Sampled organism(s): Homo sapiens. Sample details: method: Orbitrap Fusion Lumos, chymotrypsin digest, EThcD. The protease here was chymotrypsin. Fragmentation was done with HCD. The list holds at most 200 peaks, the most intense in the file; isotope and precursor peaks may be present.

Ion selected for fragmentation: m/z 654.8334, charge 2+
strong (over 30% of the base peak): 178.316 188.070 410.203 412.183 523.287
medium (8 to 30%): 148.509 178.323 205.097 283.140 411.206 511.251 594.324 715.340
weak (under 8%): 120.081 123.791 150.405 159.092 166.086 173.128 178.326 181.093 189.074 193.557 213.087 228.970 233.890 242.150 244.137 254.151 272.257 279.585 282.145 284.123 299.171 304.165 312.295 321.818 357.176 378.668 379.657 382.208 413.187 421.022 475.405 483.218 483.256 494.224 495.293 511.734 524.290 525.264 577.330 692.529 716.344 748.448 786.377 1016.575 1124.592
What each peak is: [(205.10, "y1 +W"), (304.17, "y2 +V"), (715.34, "y6"), (786.38, "y7 +A"), (282.15, "b3 +[Gln->pyro-Glu]-QGL"), (410.20, "b4 +Q"), (523.29, "b5 +L"), (594.32, "b6 +A"), (254.15, "a3"), (382.21, "a4"), (495.29, "a5"), (283.14, "int. PGQ"), (299.17, "int. GLQ"), (357.18, "int. QEV"), (412.18, "int. PGQE"), (511.25, "int. PGQEV"), (159.09, "W immonium"), (411.21, "b4 13C"), (413.19, "int. PGQE 13C"), (524.29, "b5 13C"), (716.34, "y6 13C")]
Candidate: [Gln->pyro-Glu]-QGLQLAPGQEVW (0.99)
Elemental formula: C60H89N15O18; Theoretical neutral mass: 1307.6510 Da; Matched intensity: 46%; Bond coverage: 6 of 11; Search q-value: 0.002; Source protein: IgGFc-binding protein (FCGBP, Q9Y6R7); Observed mass: 1307.652 Da; Order not fixed by the main ion series: Q1-L3, P7-E10